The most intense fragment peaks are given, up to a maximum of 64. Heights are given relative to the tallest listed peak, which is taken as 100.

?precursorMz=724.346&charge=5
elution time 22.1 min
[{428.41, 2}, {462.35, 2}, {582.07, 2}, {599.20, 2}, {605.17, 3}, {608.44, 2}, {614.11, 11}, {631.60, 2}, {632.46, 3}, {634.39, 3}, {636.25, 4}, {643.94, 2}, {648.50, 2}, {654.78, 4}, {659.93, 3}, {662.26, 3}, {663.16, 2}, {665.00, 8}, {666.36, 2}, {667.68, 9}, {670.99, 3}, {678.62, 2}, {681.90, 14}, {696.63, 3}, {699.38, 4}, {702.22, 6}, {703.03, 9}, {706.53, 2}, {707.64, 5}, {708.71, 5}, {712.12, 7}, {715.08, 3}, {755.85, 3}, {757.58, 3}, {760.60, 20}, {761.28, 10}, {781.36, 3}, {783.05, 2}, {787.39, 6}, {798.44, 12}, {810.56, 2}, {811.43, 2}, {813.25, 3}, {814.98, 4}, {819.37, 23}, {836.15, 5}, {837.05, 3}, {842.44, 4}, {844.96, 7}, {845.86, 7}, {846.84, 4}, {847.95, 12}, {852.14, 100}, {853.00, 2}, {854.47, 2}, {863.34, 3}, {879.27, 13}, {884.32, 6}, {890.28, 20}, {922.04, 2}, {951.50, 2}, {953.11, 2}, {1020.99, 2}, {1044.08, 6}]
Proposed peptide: not identified
Measured neutral mass: 3616.694 Da

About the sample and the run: The origin of the sample is Homo sapiens. Proteins were subjected to digestion with trypsin. How were the spectra acquired? On LTQ Orbitrap, using CID. MS2 resolution: low (0.5 m/z tolerance).